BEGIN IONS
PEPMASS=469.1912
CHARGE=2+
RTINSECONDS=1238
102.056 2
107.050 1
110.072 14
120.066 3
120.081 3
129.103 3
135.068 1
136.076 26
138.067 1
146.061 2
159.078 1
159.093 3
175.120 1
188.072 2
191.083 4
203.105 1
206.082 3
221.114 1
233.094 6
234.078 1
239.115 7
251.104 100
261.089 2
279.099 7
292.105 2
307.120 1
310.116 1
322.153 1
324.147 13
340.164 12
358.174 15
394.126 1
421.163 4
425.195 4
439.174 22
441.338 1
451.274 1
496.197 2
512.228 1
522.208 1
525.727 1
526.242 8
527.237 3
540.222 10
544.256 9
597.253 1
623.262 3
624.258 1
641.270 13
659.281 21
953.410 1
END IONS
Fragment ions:
120.07,y1
221.11,y2
358.17,y3
544.26,y4
659.28,y5
279.10,b2
394.13,b3
102.06,y1-18
203.11,y2-18
340.16,y3-18
526.24,y4-18
641.27,y5-18
261.09,b2-18
251.10,a2
239.12,int(HT)
324.15,int(WH)
425.20,int(WHT)
439.17,int(DWH)
540.22,int(DWHT)
110.07,H immonium
136.08,Y immonium
159.09,W immonium
Top hit: DYDWHTT
P(correct): 0.98
Lower-ranked matches: none close
Modifications: none | Molecular formula: C42H52N10O15 | Calculated mass: 936.3614 Da | Error: +6.9 ppm | Share of listed intensity explained: 84% | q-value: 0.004 | Observed mass: 936.368 Da | Peptide ends: one end was not made by the enzyme | Stretches of unproven order: D1-Y2

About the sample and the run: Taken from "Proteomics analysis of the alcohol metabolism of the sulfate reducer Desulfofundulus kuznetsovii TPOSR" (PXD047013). Sample: Desulfofundulus sp. TPOSR. Experimental condition: strain: TPOSR (DSM 110707); genome: GCF_011393055.1; material: cells; treatment: methanol (20 mM) as electron donor; time: mid-exponential phase. enzyme=trypsin. Acquisition: HCD on Orbitrap Exploris 480.